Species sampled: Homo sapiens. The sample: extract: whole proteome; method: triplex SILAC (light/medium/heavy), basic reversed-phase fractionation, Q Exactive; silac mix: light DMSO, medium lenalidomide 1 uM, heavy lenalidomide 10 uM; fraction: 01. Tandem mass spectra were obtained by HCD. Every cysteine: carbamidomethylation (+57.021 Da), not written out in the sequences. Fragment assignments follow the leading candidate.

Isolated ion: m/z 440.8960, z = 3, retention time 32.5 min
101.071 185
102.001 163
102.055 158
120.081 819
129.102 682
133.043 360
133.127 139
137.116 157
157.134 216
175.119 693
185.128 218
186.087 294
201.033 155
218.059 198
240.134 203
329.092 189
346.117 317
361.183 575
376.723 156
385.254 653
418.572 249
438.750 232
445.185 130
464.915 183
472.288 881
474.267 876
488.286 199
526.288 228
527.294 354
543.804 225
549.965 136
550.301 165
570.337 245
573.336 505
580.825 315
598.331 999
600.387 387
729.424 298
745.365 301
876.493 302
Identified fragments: y1 +R at 175.12; y3 +PL at 385.25; y4 +S at 472.29; y5 +K at 600.39; y6 +E at 729.42; y7 +F at 876.49; y7++ at 438.75; y8++ +V at 488.29; y10++ +GQ at 580.83; b2 +CG at 218.06; b3 +Q at 346.12; b4 +V at 445.19; y9-NH3++ at 543.80; b3-NH3 at 329.09; a1 at 133.04; GQ internal at 186.09; Imm-Q at 101.07; Imm-E at 102.06; Imm-F at 120.08
Plausible peptides:
* CGQVFEKSPLR (firm)
Calculated mass: 1319.6656 Da; Mass error: +0.4 ppm; Protein's organism: Homo sapiens